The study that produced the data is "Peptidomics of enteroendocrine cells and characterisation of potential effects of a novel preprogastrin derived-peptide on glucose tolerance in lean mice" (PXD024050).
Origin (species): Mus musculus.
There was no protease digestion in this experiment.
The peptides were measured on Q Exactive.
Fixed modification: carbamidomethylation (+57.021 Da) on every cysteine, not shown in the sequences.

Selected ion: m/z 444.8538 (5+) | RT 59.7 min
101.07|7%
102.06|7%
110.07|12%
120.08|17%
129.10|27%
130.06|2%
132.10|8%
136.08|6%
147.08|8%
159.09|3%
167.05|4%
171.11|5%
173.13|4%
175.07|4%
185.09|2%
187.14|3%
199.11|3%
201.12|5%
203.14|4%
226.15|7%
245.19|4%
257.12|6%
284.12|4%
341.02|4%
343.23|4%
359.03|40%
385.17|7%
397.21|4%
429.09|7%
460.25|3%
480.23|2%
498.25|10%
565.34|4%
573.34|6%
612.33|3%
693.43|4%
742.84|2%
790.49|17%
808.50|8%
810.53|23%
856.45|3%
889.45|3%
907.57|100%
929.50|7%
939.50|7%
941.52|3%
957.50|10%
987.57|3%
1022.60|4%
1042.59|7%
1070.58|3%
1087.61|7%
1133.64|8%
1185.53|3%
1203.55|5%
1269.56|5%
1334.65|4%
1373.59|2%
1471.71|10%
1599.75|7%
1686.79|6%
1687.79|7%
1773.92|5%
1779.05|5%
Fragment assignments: 101.07 (Imm-Q) | 102.06 (Imm-E) | 120.08 (Imm-F) | 171.11 (a2) | 199.11 (b2) | 284.12 (int(PGE)) | 343.23 (y3) | 385.17 (b4) | 397.21 (int(PGEI)) | 460.25 (int(PKFS)) | 498.25 (b5) | 565.34 (int(PPNKK)) | 573.34 (int(PKFSL)) | 907.57 (y8) | 929.50 (a9) | 957.50 (b9) | 1022.60 (y9) | 1042.59 (a10) | 1070.58 (b10) | 1133.64 (y10-NH3)
Likeliest peptide: TPGEIPKFSLQDPPNKKPKV, strong
Formula: C102H166N26O29
Calculated monoisotopic mass: 2219.2314 Da
Precursor mass error: +0.5 ppm
Intensity explained: 42%
Bonds covered: 8 of 19
From protein: UDP-glucose 6-dehydrogenase (Ugdh, O70475)
Residues: 474-493
Organism: Mus musculus
Measured neutral mass: 2219.233 Da
Order not fixed by the main ion series: T1-P2, G3-E4, P6-S9, P13-K17, P18-V20